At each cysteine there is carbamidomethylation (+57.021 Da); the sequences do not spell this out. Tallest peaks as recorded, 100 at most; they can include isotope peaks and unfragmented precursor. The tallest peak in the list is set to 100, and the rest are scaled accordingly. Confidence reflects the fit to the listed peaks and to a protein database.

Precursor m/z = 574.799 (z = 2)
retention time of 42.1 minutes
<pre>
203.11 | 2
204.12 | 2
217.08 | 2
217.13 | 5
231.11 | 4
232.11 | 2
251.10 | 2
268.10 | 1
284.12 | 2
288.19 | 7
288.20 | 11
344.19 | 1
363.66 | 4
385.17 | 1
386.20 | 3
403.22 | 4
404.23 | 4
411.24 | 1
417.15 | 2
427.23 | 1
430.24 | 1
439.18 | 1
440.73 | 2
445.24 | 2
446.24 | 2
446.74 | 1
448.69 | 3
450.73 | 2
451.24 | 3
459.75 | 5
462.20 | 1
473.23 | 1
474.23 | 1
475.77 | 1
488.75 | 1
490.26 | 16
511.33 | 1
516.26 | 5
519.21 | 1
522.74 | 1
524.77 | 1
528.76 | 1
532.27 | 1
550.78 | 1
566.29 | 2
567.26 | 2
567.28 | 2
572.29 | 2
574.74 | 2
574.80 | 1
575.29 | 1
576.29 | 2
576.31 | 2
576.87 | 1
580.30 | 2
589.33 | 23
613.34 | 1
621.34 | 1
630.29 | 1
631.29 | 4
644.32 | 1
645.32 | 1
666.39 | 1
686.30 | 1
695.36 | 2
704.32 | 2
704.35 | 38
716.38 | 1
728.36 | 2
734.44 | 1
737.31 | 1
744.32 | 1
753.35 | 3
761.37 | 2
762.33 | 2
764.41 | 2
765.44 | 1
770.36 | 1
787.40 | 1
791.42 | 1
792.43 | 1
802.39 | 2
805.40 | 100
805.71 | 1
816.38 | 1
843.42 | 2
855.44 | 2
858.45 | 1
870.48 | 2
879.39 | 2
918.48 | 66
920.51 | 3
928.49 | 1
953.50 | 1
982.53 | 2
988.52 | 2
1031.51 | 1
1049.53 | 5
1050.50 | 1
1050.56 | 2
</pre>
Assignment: VMITDVSDLR
Est. probability: 0.99
Molecular formula: C48H85N13O17S; Calculated mass: 1147.5907 Da; Explained intensity: 70%; Cleavages seen: 8 of 9; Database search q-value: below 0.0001; Precursor neutral mass: 1147.583 Da; Order taken from the database: L9-R10
Annotation: 288.20 (y2+ +LR); 403.22 (y3+ +D); 490.26 (y4+ +S); 589.33 (y5+ +V); 704.35 (y6+ +D); 805.40 (y7+ +T); 918.48 (y8+ +I); 459.75 (y8++); 1049.53 (y9+ +M); 231.11 (b2+ +VM); 344.19 (b3+ +I); 445.24 (b4+ +T); 386.20 (y3-NH3+); 473.23 (y4-NH3+); 572.29 (y5-NH3+); 787.40 (y7-H2O+); 450.73 (y8-H2O++); 451.24 (y8-NH3++); 1031.51 (y9-H2O+); 516.26 (y9-H2O++); 427.23 (b4-H2O+); 728.36 (b7-H2O+); 566.29 (p-NH3++); 574.80 (p++); 217.08 (internal-TD); 417.15 (internal-DVSD)

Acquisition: The digestion used trypsin.